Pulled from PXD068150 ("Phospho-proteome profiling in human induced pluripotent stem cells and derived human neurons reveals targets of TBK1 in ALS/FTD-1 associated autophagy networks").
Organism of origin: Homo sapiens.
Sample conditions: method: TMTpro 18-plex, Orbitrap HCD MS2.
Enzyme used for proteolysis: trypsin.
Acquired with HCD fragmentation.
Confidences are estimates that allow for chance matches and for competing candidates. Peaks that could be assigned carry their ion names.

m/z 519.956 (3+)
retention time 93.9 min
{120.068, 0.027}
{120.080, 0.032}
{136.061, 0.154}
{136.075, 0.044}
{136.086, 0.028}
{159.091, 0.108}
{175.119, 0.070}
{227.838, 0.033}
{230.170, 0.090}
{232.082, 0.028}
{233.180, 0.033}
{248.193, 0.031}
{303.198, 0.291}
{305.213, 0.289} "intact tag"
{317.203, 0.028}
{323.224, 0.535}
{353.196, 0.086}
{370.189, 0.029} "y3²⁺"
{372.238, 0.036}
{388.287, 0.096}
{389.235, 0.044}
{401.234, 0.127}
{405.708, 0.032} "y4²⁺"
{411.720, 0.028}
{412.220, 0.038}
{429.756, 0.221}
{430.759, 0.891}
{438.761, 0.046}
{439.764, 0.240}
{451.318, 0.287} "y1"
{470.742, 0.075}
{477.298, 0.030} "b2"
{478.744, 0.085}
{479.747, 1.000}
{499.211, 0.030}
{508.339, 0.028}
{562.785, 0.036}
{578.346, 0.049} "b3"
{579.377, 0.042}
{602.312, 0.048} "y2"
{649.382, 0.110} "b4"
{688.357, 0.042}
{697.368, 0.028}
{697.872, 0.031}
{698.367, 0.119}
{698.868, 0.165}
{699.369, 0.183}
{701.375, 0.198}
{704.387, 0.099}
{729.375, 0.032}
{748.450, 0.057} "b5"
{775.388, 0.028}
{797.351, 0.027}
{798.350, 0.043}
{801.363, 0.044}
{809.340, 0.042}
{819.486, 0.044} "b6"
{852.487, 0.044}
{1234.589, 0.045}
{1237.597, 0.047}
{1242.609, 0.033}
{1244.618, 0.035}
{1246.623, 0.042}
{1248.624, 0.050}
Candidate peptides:
1. (tmtpro)-TATAVAHC(triox)K(tmtpro), 40%
Observed mass: 1556.846 Da